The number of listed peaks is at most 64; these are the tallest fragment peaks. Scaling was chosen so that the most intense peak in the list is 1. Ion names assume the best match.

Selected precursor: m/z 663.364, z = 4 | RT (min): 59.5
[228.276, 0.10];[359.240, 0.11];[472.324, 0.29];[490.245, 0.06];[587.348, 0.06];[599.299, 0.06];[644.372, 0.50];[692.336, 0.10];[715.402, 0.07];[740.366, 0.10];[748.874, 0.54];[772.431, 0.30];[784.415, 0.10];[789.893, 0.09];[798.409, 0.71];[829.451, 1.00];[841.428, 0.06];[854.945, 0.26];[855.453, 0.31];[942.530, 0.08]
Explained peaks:
359.240: y3+
472.324: y4+
587.348: y5+
644.372: y6+
715.402: y7+
772.431: y8+
829.451: y9+
942.530: y10+
692.336: b13++
748.874: b14++
798.409: b15++
854.945: b16++
740.366: b14-NH3++
789.893: b15-NH3++
855.453: b16++ 13C
Possible sequences: {"AKNNDVGENGREVLVLLGGAGDLALR": "90%"}
PTMs: none
Elemental formula: C112H192N36O38
Intensity explained: 92%
Backbone bonds with an ion: 11 of 25
Protein: Glucose-6-phosphate 1-dehydrogenase (zwf, A0A0H3C940)
Order not fixed by the main ion series: A1-V13, A24-R26

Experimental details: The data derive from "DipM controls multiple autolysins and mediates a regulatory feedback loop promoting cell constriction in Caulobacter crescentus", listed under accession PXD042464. Biological source: Caulobacter vibrioides. Recorded for this sample: strain: NA1000 derivative; material: cells; extract: anti-FLAG co-immunoprecipitation after formaldehyde crosslinking. Proteins were proteolysed with trypsin. MS2 spectra: HCD, acquired on Q Exactive Plus.